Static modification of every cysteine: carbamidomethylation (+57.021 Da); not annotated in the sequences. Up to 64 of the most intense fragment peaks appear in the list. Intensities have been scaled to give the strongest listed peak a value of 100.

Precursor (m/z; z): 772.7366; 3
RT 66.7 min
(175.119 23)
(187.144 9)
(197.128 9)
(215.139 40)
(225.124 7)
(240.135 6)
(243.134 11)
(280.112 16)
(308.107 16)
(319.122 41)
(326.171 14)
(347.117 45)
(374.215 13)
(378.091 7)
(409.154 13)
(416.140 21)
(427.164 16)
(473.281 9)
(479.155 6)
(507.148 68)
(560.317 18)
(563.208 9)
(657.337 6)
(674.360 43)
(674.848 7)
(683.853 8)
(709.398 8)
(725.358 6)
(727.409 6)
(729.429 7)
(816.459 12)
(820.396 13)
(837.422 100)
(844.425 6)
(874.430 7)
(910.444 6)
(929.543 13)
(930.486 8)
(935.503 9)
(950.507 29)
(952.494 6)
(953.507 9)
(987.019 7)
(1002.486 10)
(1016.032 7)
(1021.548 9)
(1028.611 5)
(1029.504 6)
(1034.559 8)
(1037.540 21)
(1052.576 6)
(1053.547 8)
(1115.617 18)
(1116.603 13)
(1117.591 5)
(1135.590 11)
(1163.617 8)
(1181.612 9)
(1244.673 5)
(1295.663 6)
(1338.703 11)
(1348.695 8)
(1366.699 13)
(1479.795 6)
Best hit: ELTLNRPEVENAIYNSVAQR (99%)
Modifications: none
Chemical formula: C99H162N30O34
Theoretical neutral mass: 2315.1870 Da
Precursor error: +0.4 ppm
Protein: Band 7 domain-containing protein (DPMN_063722, A0A9D4CBW5)
Position in protein: 146-165
Precursor neutral mass: 2315.188 Da
Order not shown by the fragments: E1-L2, L4-R6, P7-E8, A18-Q19
Assigned peaks:
(175.119 23) = y1
(187.144 9) = unassigned
(197.128 9) = unassigned
(215.139 40) = a2
(225.124 7) = b2-H2O
(240.135 6) = unassigned
(243.134 11) = b2
(280.112 16) = unassigned
(308.107 16) = unassigned
(319.122 41) = unassigned
(326.171 14) = b3-H2O
(347.117 45) = unassigned
(374.215 13) = y3
(378.091 7) = unassigned
(409.154 13) = unassigned
(416.140 21) = unassigned
(427.164 16) = unassigned
(473.281 9) = y4
(479.155 6) = unassigned
(507.148 68) = unassigned
(560.317 18) = y5
(563.208 9) = unassigned
(657.337 6) = y6-NH3
(674.360 43) = y6
(674.848 7) = b12-H2O^2+
(683.853 8) = b12^2+
(709.398 8) = b6-H2O
(725.358 6) = unassigned
(727.409 6) = b6
(729.429 7) = unassigned
(816.459 12) = unassigned
(820.396 13) = y7-NH3
(837.422 100) = y7
(844.425 6) = unassigned
(874.430 7) = unassigned
(910.444 6) = unassigned
(929.543 13) = unassigned
(930.486 8) = unassigned
(935.503 9) = b8-H2O
(950.507 29) = y8
(952.494 6) = unassigned
(953.507 9) = b8
(987.019 7) = y17^2+
(1002.486 10) = unassigned
(1016.032 7) = unassigned
(1021.548 9) = y9
(1028.611 5) = unassigned
(1029.504 6) = unassigned
(1034.559 8) = b9-H2O
(1037.540 21) = y18^2+
(1052.576 6) = b9
(1053.547 8) = unassigned
(1115.617 18) = unassigned
(1116.603 13) = unassigned
(1117.591 5) = unassigned
(1135.590 11) = y10
(1163.617 8) = b10-H2O
(1181.612 9) = b10
(1244.673 5) = unassigned
(1295.663 6) = b11
(1338.703 11) = a12
(1348.695 8) = b12-H2O
(1366.699 13) = b12
(1479.795 6) = b13

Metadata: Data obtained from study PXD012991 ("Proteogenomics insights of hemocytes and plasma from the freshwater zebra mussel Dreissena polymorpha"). This one is from Dreissena polymorpha. Enzyme used for proteolysis: trypsin. The peptides were measured on Q Exactive.